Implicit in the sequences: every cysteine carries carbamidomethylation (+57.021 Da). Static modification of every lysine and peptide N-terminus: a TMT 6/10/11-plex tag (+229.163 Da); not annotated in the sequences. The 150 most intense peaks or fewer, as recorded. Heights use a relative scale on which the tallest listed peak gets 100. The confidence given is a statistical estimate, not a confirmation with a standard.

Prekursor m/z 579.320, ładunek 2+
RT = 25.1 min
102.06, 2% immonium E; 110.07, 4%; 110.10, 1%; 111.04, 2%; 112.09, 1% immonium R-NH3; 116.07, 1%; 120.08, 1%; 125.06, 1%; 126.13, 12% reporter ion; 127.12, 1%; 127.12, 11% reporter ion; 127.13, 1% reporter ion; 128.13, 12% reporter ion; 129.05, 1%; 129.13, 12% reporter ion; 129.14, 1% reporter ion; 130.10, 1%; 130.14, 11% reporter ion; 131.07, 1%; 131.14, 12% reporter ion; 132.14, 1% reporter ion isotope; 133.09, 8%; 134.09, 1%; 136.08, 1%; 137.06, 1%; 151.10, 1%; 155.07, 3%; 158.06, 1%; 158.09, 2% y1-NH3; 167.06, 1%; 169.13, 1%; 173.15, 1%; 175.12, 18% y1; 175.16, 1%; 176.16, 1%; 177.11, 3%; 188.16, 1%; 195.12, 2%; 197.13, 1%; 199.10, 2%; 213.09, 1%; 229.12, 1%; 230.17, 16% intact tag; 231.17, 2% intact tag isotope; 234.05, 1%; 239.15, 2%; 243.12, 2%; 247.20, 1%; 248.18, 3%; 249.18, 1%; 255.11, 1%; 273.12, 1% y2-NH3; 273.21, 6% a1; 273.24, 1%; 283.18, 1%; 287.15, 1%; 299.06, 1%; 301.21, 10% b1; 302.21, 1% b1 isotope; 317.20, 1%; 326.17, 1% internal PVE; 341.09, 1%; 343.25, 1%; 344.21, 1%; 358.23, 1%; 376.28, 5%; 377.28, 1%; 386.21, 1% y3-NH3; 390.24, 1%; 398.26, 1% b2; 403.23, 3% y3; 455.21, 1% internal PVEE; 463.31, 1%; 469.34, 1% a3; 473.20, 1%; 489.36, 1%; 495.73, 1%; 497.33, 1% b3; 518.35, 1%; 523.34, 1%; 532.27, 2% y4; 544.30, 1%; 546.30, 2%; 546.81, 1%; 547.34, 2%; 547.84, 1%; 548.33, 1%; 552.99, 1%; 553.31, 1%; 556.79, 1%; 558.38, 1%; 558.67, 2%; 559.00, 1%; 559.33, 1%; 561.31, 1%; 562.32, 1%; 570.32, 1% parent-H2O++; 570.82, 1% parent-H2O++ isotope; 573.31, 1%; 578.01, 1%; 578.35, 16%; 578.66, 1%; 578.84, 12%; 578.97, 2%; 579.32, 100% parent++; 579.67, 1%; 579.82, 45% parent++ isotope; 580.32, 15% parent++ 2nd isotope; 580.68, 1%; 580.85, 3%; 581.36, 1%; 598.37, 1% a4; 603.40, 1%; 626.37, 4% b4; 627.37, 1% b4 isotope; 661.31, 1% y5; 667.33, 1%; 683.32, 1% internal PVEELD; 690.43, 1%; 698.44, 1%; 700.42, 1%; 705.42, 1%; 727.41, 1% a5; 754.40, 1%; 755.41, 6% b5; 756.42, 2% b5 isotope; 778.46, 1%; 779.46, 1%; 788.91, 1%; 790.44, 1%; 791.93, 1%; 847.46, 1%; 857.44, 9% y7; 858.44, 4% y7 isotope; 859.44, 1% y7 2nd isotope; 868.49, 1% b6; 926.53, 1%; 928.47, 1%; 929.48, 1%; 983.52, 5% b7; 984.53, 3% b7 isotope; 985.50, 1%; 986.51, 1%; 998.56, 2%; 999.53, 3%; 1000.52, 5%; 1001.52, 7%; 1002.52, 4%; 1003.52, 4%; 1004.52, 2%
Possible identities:
  APVEELDR | 99%
Modifications: only the fixed ones
Elemental formula: C47[13C]4H85N12[15N]O17
Calculated mass: 1156.6291 Da
Matched intensity: 68%
Cleavages seen: 7 of 7
From protein: Kalirin (Kalrn, A2CG49)
Residues: 222-229
Protein's organism: Mus musculus
Residues the ladder does not order: none

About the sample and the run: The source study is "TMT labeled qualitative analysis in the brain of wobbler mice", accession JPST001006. Taxon: Mus musculus. Recorded for this sample: material: brain; tmt mix: wobbler and wild type; fraction: 12. Protease for the digest: trypsin. The spectra were recorded on Q Exactive.